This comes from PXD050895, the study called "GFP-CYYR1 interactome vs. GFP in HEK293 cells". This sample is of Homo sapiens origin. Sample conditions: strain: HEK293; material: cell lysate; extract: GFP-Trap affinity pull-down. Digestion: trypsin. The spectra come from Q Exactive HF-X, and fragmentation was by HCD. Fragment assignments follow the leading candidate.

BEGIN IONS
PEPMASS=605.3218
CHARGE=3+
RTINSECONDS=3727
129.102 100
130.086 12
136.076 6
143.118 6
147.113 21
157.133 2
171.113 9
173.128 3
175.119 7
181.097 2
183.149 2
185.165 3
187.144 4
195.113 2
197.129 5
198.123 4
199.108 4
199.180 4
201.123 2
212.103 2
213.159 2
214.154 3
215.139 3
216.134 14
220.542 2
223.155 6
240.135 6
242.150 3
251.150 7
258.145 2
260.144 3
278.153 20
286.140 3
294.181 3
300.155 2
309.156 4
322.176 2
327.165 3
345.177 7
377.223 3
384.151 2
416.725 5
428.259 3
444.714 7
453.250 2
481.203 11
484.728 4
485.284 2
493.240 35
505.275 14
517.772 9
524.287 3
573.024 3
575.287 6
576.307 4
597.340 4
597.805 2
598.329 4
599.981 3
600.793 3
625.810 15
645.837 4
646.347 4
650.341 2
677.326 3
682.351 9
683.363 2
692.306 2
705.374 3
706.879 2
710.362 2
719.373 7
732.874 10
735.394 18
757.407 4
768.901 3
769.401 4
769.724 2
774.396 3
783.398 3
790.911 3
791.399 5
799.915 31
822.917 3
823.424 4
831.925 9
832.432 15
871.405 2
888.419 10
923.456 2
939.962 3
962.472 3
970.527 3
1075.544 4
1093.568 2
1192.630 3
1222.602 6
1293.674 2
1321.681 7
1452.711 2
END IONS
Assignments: 129.102 (y1-H2O), 130.086 (y1-NH3), 147.113 (y1), 198.123 (b2-H2O), 199.108 (b2-NH3), 216.134 (b2), 258.145 (b5 2+), 260.144 (y2-H2O), 278.153 (y2), 300.155 (b6-NH3 2+), 327.165 (b3-H2O), 345.177 (b3), 377.223 (y3), 524.287 (y4), 576.307 (y14 3+), 645.837 (b11 2+), 650.341 (y10 2+), 706.879 (y11 2+), 710.362 (b12-H2O 2+), 719.373 (b12 2+), 735.394 (y12 2+), 768.901 (b13 2+), 769.401 (b13 2+ M+1), 790.911 (y13-H2O 2+), 791.399 (y13-NH3 2+), 799.915 (y13 2+)
Interpretation: SKEGLTERFELFVMK
Certainty: confident, 99%
Chemical formula: C82H132N20O24S
Share of listed intensity explained: 44%
Backbone bonds with an ion: 9 of 14
Source protein: Lysine--tRNA ligase (KARS1, Q15046)
Observed mass: 1812.944 Da
Stretches of unproven order: T6-L11